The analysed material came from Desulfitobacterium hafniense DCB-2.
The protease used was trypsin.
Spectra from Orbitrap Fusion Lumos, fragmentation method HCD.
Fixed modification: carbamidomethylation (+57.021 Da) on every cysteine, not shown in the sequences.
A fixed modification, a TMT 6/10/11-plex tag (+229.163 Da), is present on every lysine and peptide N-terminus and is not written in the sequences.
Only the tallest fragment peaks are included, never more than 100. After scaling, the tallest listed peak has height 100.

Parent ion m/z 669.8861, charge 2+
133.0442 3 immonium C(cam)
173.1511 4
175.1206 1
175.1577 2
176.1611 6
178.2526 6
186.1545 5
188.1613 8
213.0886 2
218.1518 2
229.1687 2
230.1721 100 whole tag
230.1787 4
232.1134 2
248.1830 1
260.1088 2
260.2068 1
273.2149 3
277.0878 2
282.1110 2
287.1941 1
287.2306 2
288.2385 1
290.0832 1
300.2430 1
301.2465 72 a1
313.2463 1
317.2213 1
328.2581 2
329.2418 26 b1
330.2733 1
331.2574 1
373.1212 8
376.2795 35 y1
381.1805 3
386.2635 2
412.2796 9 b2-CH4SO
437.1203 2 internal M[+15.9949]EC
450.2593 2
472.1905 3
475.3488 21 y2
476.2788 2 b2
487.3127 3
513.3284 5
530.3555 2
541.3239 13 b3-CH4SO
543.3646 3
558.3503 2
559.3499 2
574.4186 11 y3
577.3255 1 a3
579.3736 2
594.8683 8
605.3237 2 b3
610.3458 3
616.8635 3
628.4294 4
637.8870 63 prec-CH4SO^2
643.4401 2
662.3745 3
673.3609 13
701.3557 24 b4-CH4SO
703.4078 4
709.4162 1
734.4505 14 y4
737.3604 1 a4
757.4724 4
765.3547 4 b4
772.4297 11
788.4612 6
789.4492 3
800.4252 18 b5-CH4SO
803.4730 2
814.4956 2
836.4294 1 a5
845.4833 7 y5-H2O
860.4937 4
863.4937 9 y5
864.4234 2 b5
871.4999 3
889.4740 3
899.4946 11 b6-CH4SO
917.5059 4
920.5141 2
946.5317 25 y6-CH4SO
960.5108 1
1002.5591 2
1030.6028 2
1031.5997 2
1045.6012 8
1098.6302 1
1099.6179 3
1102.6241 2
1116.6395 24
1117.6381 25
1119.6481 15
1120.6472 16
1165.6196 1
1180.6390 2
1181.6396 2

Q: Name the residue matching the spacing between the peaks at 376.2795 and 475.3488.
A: The two peaks differ by 99.0693; this matches valine (V), residue mass 99.0684.

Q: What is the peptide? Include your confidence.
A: VM[+15.9949]ECVVK
Conf.: 99%

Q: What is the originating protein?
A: Altronate dehydratase (Dhaf_4418, B8FVM1), residues 352 to 358.

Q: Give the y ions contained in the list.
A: y1, y2, y3, y4 and y5.